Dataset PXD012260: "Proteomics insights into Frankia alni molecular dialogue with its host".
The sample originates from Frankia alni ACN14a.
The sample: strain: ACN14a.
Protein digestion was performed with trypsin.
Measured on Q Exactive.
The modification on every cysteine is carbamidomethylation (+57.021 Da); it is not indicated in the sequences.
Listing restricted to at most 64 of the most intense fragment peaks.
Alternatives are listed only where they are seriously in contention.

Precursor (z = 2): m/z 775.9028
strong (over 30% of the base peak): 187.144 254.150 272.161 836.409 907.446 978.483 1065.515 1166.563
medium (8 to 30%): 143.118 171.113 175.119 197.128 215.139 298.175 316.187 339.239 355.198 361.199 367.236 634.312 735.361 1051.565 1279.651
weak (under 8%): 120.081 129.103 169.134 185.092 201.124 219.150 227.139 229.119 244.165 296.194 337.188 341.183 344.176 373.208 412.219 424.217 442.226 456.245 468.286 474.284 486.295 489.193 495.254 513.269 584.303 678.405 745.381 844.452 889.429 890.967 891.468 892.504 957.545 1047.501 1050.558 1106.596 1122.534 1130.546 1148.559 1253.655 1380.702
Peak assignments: 143.118 a_2 | 171.113 b_2 | 175.119 y_1 | 187.144 int(IT-CO) | 197.128 int(IT-H2O) | 215.139 int(IT) | 244.165 a_3 | 254.150 b_3-H2O | 272.161 b_3 | 316.187 int(TIT) | 344.176 y_2-NH3 | 361.199 y_2 | 367.236 b_4-H2O | 373.208 int(ITSA) | 468.286 b_5-H2O | 474.284 y_3 | 486.295 b_5 | 634.312 y_4 | 735.361 y_5 | 836.409 y_6 | 889.429 y_7-H2O | 907.446 y_7 | 978.483 y_8 | 1047.501 y_9-H2O | 1065.515 y_9 | 1148.559 y_10-H2O | 1166.563 y_10 | 1279.651 y_11 | 1380.702 y_12
Proposed peptide: GITITSAATTCIWR
Match confidence: 0.99
Chemical formula: C67H111N19O21S
Share of listed intensity explained: 79%
Backbone bonds with an ion: 12 of 13
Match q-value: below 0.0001
From protein: Elongation factor G (fusA, Q0RRS4)
Position in protein: 62-75
Taxon: Frankia alni
Neutral mass: 1549.791 Da
Further peaks fit a co-eluting peptide: SPLFDVDVPVVAHR (2+), giving 185.092 b_2 | 298.175 b_3 | 678.405 y_6 | 892.504 y_8 | 1106.596 y_10